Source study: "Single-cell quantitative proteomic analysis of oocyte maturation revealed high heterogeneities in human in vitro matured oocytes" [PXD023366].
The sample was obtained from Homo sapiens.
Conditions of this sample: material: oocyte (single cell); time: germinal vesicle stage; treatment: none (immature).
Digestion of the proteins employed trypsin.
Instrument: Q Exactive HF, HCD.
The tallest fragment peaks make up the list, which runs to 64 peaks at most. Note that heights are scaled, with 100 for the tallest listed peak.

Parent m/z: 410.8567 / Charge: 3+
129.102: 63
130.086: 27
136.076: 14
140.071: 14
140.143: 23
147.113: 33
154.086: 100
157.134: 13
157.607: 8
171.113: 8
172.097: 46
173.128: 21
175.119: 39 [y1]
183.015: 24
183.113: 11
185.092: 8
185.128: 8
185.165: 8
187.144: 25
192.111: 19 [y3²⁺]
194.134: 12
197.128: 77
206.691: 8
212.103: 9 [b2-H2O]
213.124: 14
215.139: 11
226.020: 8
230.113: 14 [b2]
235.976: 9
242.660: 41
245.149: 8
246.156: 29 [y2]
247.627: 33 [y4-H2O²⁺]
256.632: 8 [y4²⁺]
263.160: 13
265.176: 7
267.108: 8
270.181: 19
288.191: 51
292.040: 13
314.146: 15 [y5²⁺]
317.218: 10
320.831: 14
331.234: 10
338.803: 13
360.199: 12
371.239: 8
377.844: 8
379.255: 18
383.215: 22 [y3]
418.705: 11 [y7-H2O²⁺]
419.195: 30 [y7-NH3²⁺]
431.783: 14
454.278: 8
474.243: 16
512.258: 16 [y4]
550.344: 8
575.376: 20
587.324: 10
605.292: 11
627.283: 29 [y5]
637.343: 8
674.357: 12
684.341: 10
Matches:
- QTM(ox)QVDEHAR (almost certain)
Elemental formula: C48H79N17O19S
Calculated mass: 1229.5459 Da
Matched intensity: 22%
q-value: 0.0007
Protein match: 3-ketoacyl-CoA thiolase, mitochondrial (ACAA2, P42765)
Residues: 215-224
Organism: Homo sapiens
Measured neutral mass: 1229.548 Da
Order taken from the database: Q1-T2, M3-V5